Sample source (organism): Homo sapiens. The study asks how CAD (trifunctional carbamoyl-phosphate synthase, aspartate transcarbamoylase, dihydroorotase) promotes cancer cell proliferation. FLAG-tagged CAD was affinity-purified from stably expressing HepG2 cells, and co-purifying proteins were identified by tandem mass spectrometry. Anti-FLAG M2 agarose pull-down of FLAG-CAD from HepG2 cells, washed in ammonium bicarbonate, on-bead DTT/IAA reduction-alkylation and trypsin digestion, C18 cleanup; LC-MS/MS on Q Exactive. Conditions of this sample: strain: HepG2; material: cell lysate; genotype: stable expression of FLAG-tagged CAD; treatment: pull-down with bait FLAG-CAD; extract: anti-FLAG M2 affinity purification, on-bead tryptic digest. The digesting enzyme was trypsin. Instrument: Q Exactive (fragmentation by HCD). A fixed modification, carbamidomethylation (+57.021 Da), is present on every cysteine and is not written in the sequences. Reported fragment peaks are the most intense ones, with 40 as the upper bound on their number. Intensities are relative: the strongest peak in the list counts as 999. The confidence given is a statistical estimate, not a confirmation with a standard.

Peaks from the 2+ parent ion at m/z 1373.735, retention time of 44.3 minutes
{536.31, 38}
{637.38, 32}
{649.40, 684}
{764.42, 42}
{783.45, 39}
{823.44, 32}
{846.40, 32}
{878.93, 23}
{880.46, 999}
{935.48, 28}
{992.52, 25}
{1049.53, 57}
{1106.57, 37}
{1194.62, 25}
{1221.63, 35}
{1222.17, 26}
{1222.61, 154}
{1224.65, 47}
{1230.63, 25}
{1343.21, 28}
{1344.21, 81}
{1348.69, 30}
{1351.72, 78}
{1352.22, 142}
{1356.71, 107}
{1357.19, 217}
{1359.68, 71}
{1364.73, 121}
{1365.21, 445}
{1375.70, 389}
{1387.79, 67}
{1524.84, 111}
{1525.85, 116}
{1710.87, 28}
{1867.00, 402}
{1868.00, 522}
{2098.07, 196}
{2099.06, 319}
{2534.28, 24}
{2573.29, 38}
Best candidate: no reliable match
Measured neutral mass: 2745.455 Da